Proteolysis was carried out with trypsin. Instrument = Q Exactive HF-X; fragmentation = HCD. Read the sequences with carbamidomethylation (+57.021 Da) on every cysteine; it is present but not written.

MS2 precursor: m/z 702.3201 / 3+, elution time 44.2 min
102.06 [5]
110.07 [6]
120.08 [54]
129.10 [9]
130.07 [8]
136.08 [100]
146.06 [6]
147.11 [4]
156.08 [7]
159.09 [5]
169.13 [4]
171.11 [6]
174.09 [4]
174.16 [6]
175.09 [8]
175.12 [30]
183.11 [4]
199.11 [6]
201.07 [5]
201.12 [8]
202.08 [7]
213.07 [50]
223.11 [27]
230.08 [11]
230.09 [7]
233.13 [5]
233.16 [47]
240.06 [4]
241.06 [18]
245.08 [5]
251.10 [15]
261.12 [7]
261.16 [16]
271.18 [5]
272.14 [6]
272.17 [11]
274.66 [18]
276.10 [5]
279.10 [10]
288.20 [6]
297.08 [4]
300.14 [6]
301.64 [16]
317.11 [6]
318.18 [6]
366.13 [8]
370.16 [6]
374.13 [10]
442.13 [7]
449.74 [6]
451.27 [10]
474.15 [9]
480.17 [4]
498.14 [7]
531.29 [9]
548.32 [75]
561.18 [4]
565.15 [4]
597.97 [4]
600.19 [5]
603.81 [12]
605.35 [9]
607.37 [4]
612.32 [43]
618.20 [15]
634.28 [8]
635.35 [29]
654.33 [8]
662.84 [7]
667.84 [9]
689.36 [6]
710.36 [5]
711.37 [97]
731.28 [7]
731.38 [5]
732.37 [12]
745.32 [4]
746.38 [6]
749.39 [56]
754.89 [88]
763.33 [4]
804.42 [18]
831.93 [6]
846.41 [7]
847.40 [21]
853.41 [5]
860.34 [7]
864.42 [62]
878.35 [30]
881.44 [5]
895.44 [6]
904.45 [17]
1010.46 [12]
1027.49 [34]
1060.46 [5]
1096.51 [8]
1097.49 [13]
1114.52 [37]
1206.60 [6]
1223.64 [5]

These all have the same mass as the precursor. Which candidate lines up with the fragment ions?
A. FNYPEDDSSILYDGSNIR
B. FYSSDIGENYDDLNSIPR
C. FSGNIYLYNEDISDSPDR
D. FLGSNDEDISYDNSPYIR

FLGSNDEDISYDNSPYIR, option D. Count the b and y ions that match: 2 for A, 2 for B, 1 for C and 15 for D.

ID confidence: 0.99
Assigned peaks: 102.06 = imm. E | 120.08 = imm. F | 136.08 = imm. Y | 171.11 = LG internal | 174.09 = SN-28 internal | 175.12 = y1 | 183.11 = IS-18 internal | 201.12 = IS internal | 202.08 = SN internal | 223.11 = SY-28 internal | 230.08 = ND internal | 233.13 = PY-28 internal | 233.16 = a2 | 245.08 = DE internal | 251.10 = SY internal | 261.12 = PY internal | 261.16 = b2 | 271.18 = y2-17 | 274.66 = y4(2+) | 279.10 = YD internal | 288.20 = y2 | 317.11 = SND internal | 318.18 = b3 | 366.13 = SYD internal | 374.13 = GSND internal | 451.27 = y3 | 474.15 = NDED internal | 480.17 = SYDN internal | 531.29 = y4-17 | 548.32 = y4 | 634.28 = b6 | 635.35 = y5 | 731.38 = y6-18 | 732.37 = y6-17 | 745.32 = b7-18 | 749.39 = y6 | 763.33 = b7 | 846.41 = y7-18 | 847.40 = y7-17 | 860.34 = b8-18 | 864.42 = y7 | 878.35 = b8 | 1010.46 = y8-17 | 1027.49 = y8 | 1060.46 = b10-18 | 1096.51 = y9-18 | 1097.49 = y9-17 | 1114.52 = y9